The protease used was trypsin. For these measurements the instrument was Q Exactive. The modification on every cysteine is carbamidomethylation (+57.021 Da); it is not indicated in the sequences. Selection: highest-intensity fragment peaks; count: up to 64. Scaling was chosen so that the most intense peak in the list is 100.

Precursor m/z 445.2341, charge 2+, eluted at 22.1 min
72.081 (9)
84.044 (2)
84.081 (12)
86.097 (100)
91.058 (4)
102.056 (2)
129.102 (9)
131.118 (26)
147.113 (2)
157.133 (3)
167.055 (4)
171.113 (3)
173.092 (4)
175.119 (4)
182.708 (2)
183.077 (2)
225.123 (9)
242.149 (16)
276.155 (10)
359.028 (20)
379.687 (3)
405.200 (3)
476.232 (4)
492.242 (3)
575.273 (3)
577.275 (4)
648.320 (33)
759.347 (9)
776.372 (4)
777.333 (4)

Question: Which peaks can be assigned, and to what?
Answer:
ion	m/z
imm(E-H2O)	84.04
imm(K-NH3)	84.08
imm(L/I)	86.10
imm(E)	102.06
y1-H2O	129.10
y1	147.11
int. AT	173.09
b2-NH3	225.12
b2	242.15
y2	276.16
y7-H2O(2+)	379.69
y3	405.20
y4	476.23
y5	577.28
y6	648.32
y7-NH3	759.35
y7	776.37

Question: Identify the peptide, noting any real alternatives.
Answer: LQATAEEK (prob. 99%)

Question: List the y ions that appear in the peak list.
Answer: y1, y2, y3, y4, y5, y6 and y7.

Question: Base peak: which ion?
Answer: That's imm(L/I) at m/z 86.097, in other words the immonium ion of leucine or isoleucine.

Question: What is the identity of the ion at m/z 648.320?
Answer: At m/z 648.320 the ion is y6, which denotes the last 6 residues (ATAEEK), charge 1+.